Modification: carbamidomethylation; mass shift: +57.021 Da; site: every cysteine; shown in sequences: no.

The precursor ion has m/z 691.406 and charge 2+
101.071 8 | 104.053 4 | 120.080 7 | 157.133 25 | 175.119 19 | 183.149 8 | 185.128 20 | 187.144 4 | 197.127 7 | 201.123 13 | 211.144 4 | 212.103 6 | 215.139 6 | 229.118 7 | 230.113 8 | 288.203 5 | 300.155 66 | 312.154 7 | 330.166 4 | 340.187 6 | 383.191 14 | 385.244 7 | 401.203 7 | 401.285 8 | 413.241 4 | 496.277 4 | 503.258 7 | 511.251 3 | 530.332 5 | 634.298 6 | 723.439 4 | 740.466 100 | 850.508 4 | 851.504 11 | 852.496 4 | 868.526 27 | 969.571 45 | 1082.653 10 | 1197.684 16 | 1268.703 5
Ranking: {"IADLTQPLEIIR": "firm"}
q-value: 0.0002 | Measured neutral mass: 1380.797 Da
Ion assignments:
101.071 8 [Q immonium] | 104.053 4 [?] | 120.080 7 [?] | 157.133 25 [a2] | 175.119 19 [y1] | 183.149 8 [internal PL-CO] | 185.128 20 [b2] | 187.144 4 [internal LT-CO] | 197.127 7 [internal LT-H2O] | 201.123 13 [internal DL-CO] | 211.144 4 [internal PL] | 212.103 6 [internal TQ-H2O] | 215.139 6 [internal LT] | 229.118 7 [internal DL] | 230.113 8 [internal TQ] | 288.203 5 [y2] | 300.155 66 [b3] | 312.154 7 [internal DLT-H2O] | 330.166 4 [internal DLT] | 340.187 6 [internal PLE] | 383.191 14 [?] | 385.244 7 [a4] | 401.203 7 [internal ADLT] | 401.285 8 [y3] | 413.241 4 [b4] | 496.277 4 [b5-H2O] | 503.258 7 [?] | 511.251 3 [?] | 530.332 5 [y4] | 634.298 6 [?] | 723.439 4 [y6-NH3] | 740.466 100 [y6] | 850.508 4 [y7-H2O] | 851.504 11 [y7-NH3] | 852.496 4 [y7-NH3 13C] | 868.526 27 [y7] | 969.571 45 [y8] | 1082.653 10 [y9] | 1197.684 16 [y10] | 1268.703 5 [?]

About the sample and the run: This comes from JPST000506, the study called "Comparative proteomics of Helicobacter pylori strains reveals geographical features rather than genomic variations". Sample conditions: organism: Helicobacter pylori. Proteins were digested with trypsin.